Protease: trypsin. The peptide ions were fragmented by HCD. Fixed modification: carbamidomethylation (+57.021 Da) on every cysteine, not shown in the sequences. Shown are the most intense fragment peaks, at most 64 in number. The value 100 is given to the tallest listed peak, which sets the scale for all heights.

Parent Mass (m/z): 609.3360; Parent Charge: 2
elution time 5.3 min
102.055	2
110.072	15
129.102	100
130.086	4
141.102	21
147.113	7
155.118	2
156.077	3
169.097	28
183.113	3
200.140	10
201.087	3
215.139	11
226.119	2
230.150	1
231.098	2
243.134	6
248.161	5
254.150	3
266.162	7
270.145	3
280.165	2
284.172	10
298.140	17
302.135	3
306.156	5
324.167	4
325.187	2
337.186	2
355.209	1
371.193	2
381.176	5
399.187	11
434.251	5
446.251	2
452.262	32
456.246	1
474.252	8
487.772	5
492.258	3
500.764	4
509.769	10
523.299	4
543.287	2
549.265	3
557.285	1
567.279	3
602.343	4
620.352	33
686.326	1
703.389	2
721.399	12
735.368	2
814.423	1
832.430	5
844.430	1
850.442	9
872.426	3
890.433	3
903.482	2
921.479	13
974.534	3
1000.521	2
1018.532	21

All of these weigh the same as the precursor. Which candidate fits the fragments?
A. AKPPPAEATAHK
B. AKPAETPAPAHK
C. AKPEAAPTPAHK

Candidate B. The b and y ion matches total 7 for A, 12 for B and 9 for C.

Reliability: 99%
What each peak is: 102.055 [imm. E], 110.072 [imm. H], 129.102 [y1-H2O], 130.086 [y1-NH3], 141.102 [internal PA-CO], 147.113 [y1], 169.097 [internal PA], 183.113 [b2-NH3], 200.140 [b2], 201.087 [internal AE], 231.098 [internal ET], 266.162 [y2-H2O], 270.145 [internal TPA], 280.165 [b3-NH3], 284.172 [y2], 298.140 [internal PAE], 302.135 [internal AET], 306.156 [internal PAH], 337.186 [internal PAPA], 355.209 [y3], 399.187 [internal PAET], 434.251 [y4-H2O], 452.262 [y4], 500.764 [y10-H2O++], 509.769 [y10++], 523.299 [y5], 567.279 [internal PAETPA], 620.352 [y6], 703.389 [y7-H2O], 721.399 [y7], 832.430 [y8-H2O], 850.442 [y8], 921.479 [y9], 1000.521 [y10-H2O], 1018.532 [y10]